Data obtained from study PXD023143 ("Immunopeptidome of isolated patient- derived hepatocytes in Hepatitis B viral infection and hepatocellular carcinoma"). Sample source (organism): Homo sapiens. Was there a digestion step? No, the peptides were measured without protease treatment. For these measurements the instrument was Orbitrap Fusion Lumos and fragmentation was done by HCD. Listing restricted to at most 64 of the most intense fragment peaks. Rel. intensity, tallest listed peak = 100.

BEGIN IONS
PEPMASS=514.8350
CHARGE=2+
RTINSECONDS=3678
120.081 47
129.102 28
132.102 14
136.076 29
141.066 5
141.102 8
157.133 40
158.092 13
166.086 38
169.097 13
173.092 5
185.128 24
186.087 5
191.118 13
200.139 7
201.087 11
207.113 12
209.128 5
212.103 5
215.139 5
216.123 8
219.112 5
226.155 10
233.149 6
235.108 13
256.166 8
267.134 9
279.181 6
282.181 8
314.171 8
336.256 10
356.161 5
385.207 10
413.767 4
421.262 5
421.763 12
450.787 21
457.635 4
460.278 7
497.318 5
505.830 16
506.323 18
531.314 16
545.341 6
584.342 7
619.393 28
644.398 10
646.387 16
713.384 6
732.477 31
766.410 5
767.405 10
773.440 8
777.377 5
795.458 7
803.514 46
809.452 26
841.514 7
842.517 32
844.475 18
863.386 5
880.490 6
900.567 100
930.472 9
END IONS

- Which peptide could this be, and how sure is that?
  KPAIIFRIA (near certain, 99%)

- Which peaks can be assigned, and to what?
  120.081 -> immonium F, 209.128 -> b2-NH3+, 226.155 -> b2+, 279.181 -> b3-H2O+, 282.181 -> int PAI, 413.767 -> b7++, 450.787 -> y8++, 505.830 -> prec-H2O++, 506.323 -> prec-NH3++, 619.393 -> y5+, 732.477 -> y6+, 803.514 -> y7+, 900.567 -> y8+
Likely co-fragmented peptide: ALAEIAKAEL, 2+, precursor 514.80. Ions: 132.102 -> y1+, 185.128 -> b2+, 256.166 -> b3+, 385.207 -> b4+, 460.278 -> y4+, 531.314 -> y5+, 644.398 -> y6+, 773.440 -> y7+, 844.475 -> y8+